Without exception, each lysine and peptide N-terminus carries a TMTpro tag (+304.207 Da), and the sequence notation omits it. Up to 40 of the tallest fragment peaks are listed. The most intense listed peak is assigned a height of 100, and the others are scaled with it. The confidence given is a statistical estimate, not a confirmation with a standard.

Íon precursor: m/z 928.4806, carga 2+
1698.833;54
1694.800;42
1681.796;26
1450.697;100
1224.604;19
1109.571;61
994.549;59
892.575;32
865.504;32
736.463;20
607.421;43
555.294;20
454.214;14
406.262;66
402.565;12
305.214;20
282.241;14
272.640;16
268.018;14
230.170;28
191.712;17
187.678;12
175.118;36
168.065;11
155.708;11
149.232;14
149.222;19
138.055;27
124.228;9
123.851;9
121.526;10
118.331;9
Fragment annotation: 175.118 is y1; 305.214 is intact tag; 406.262 is b1; 555.294 is y6^2; 607.421 is y2; 736.463 is y3; 865.504 is y4; 994.549 is y5; 1109.571 is y6; 1224.604 is y7; 1450.697 is y9
Best hit: TPEDDEEEKR
Confidence in the match: very strong
Other possibilities: nothing close
Molecular formula: C65[13C]14H128N16[15N]4O30 | Theoretical neutral mass: 1854.9456 Da | Mass error: +0.5 ppm | Matched intensity: 54% | Taxon: Mus musculus | Neutral mass: 1854.947 Da

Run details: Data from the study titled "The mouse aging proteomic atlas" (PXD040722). Sample organism: Mus musculus. Experimental condition: strain: C57BL/6J; genotype: wild type; mixed in run: ages 6, 15, 24 and 30 months. Protein cleavage by trypsin. The measurements were made on Orbitrap Fusion Lumos.